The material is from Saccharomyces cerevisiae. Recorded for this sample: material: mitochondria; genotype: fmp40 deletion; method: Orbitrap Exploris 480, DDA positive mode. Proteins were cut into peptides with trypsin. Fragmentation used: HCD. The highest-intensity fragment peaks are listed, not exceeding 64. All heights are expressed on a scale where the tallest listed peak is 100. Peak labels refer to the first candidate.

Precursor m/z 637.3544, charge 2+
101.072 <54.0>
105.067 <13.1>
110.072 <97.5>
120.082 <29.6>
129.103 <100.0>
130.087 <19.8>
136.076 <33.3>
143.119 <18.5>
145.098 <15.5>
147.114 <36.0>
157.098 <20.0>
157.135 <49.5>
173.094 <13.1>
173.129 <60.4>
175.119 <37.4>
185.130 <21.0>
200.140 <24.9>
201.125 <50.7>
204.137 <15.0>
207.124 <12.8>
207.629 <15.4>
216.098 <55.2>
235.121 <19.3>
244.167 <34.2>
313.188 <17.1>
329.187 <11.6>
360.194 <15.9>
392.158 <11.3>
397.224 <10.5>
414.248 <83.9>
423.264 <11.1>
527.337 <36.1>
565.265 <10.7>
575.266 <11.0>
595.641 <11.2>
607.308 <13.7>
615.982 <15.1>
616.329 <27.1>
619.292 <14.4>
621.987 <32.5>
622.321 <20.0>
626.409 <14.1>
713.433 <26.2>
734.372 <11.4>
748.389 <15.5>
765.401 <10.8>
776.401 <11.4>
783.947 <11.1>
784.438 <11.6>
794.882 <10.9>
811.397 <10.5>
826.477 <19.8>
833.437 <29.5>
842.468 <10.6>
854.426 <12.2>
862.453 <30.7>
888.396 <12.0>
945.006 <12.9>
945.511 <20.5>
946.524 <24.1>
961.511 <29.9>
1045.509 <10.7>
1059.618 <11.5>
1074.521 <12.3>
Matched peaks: 101.072 = Q immonium, 129.103 = y1-H2O+, 130.087 = y1-NH3+, 136.076 = Y immonium, 147.114 = y1+, 157.135 = a2+, 185.130 = b2+, 244.167 = y2+, 313.188 = b3+, 622.321 = b6-H2O+, 748.389 = y6+, 862.453 = y7+, 961.511 = y8+
Sequence: ALQVNNYNLPK (confidence 0.99)
Mods: none | Explained intensity: 29% | Backbone bonds with an ion: 6 of 10 | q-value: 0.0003 | Source protein: Ribonuclease Z (TRZ1, P36159) | Residues: 341-351 | Order not fixed by the main ion series: A1-L2, N6-L9